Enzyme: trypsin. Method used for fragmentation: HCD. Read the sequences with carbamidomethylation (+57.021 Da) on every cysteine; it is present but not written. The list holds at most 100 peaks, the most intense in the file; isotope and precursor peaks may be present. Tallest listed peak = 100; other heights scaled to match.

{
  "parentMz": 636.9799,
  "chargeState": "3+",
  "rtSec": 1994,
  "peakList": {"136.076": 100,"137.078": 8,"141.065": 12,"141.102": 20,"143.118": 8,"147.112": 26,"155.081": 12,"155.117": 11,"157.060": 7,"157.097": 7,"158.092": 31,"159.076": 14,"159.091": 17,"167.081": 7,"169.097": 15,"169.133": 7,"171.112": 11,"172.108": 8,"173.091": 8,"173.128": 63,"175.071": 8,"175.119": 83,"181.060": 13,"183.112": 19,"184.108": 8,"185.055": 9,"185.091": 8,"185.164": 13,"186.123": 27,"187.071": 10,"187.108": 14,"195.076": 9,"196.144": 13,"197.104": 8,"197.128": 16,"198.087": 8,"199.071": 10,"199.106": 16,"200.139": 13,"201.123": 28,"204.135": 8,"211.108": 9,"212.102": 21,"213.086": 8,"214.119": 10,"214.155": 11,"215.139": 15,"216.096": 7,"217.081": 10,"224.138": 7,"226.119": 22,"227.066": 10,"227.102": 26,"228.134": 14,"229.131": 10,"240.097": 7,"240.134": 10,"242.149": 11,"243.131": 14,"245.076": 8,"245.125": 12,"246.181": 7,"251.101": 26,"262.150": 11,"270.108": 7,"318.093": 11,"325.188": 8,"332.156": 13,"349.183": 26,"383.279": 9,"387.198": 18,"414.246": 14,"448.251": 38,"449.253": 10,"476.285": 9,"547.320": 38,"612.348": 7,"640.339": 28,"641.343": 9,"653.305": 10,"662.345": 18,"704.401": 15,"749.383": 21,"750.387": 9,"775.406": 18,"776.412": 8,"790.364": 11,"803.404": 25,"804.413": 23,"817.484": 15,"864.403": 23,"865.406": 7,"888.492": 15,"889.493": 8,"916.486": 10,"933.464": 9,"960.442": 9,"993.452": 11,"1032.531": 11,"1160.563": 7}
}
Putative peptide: SLGRPEYLEDSDVVSSR
Posterior probability: 99%
Close rivals: n/a
Elemental formula: C80H129N23O31
Precursor mass error: -2.4 ppm
Share of listed intensity explained: 58%
Termini: one end was not made by the enzyme
Fragment assignments: 136.076 imm Y; 137.078 imm Y isotope; 143.118 LG-CO internal; 157.060 SS-H2O internal; 158.092 y1-NH3; 169.097 VS-H2O internal; 171.112 LG internal; 173.128 a2; 175.071 SS internal; 175.119 y1; 183.112 b2-H2O; 187.108 VS internal; 199.106 PE-CO internal; 201.123 b2; 217.081 ED-CO internal; 227.066 ED-H2O internal; 227.102 PE internal; 240.134 b3-H2O; 245.076 ED internal; 245.125 y2-NH3; 262.150 y2; 318.093 DSD internal; 332.156 y3-NH3; 349.183 y3; 414.246 b4; 448.251 y4; 449.253 y4 isotope; 547.320 y5; 612.348 a6; 640.339 b6; 641.343 b6 isotope; 662.345 y6; 749.383 y7; 750.387 y7 isotope; 775.406 a7; 776.412 a7 isotope; 803.404 b7; 804.413 b7 isotope; 864.403 y8; 865.406 y8 isotope; 888.492 a8; 889.493 a8 isotope; 916.486 b8; 993.452 y9; 1160.563 b10